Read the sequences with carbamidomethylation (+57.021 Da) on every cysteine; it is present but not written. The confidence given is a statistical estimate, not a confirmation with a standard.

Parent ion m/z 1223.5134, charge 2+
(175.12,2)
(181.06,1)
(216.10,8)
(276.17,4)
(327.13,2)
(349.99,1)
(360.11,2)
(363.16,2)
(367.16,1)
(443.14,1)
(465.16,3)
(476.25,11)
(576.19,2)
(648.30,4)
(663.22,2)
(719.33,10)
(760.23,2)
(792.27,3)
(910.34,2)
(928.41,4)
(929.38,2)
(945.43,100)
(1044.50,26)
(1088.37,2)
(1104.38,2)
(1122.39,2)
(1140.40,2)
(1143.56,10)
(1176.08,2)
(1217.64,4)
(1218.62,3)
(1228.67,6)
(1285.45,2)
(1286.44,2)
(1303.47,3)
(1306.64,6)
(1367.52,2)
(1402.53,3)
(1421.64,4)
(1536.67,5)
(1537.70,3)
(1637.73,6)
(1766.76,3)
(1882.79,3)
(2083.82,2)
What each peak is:
y1 +R 175.12
y2 +T 276.17
y4 +AE 476.25
y6 +GD 648.30
y7 +A 719.33
y9 +PE 945.43
y10 +V 1044.50
y11 +V 1143.56
y12 +Y 1306.64
y13 +D 1421.64
y14 +D 1536.67
y15 +T 1637.73
y16 +E 1766.76
y19 +SDD 2083.82
b2 +SQ 216.10
b3 +F 363.16
b8 910.34
b10 +DD 1140.40
b11 +Y 1303.47
b12 +V 1402.53
y9-NH3 928.41
b6-NH3 663.22
b7-NH3 792.27
b10-H2O 1122.39
b11-H2O 1285.45
b11-NH3 1286.44
internal FSDD 465.16
Hits:
1. SQFSDDETDDYVVPEAGDAETR: 0.99
Precursor error: +1.3 ppm
Matched intensity: 85%
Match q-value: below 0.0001
Precursor neutral mass: 2445.012 Da

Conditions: Digest: trypsin. MS/MS fragmentation: HCD.